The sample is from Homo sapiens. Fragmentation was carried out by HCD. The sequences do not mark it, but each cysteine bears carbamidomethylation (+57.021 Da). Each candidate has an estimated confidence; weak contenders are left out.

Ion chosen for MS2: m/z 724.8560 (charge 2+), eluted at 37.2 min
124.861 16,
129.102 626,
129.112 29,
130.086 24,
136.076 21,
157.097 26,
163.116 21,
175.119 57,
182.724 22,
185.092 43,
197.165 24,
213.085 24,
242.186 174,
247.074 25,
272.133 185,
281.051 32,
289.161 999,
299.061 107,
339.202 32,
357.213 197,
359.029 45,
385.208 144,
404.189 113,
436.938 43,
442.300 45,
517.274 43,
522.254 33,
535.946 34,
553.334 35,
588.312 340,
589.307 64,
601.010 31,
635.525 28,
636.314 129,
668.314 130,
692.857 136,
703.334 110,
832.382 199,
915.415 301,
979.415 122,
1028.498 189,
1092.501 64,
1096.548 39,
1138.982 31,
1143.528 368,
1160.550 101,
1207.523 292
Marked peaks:
y2: 289.161
b10-NH3: 1143.528
y5: 588.312
b8-NH3: 915.415
y10: 1207.523
y7: 832.382
b3: 357.213
b9-NH3: 1028.498
y2-NH3: 272.133
b2: 242.186
p-CH4SO²⁺: 692.857
y11²⁺: 668.314
y11-CH4SO²⁺: 636.314
y8: 979.415
y3: 404.189
y6: 703.334
b10: 1160.550
y9: 1092.501
y1: 175.119
y4: 517.274
b10-CH4SO: 1096.548
b5-CH4SO: 553.334
b3-H2O: 339.202
Possible sequences:
#1 IKDIM[Oxidation]EDAIDNR | firm
Calculated mass: 1447.6977 Da
Share of listed intensity explained: 74%
Bonds covered: 11 of 11
Source protein: Syntaxin-binding protein 3 (STXBP3, O00186)
Position in protein: 478-489
Organism: Homo sapiens